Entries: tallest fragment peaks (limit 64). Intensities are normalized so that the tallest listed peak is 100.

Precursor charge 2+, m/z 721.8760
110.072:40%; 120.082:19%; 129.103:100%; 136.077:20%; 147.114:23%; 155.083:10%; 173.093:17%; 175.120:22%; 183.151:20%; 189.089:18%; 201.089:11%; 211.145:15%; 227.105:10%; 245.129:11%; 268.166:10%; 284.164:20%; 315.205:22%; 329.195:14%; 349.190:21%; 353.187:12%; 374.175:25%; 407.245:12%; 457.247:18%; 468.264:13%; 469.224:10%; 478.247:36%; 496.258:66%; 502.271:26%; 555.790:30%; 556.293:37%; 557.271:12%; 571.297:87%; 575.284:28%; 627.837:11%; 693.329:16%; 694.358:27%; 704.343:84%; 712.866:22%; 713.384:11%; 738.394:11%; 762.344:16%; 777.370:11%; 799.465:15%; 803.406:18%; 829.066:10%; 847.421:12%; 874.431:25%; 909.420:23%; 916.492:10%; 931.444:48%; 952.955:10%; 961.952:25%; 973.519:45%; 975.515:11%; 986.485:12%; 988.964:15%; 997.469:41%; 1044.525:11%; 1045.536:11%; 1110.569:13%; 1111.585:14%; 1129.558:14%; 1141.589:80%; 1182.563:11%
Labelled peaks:
147.114 y1+ +K
496.258 y3+ +YW
777.370 y6+ +GHS
874.431 y7+ +P
931.444 y8+ +G
1044.525 y9+ +L
1141.589 y10+ +P
571.297 y10++
627.837 y11++ +I
189.089 b2+ +TS
1110.569 b11+
555.790 b11++
129.103 y1-H2O+
478.247 y3-H2O+
284.164 b3-H2O+
712.866 prec-H2O++
268.166 internal PLG
110.072 imm(H)
136.077 imm(Y)
556.293 b11++ 13C
1045.536 y9+ 13C
Leading candidate: TSIPLGPGHSYWK (0.99)
Modifications: none
Molecular formula: C68H99N17O18
Explained intensity: 47%
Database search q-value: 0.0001
Observed mass: 1441.737 Da

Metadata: Organism: Acididesulfobacillus acetoxydans. Sample conditions: strain: DSM 29876; material: cells; medium: anoxic basal medium with glycerol and yeast extract; time: mid-exponential phase; treatment: nitrate as electron acceptor (20 mM nitrate). Digest: trypsin. These are HCD spectra acquired on Orbitrap Exploris 480.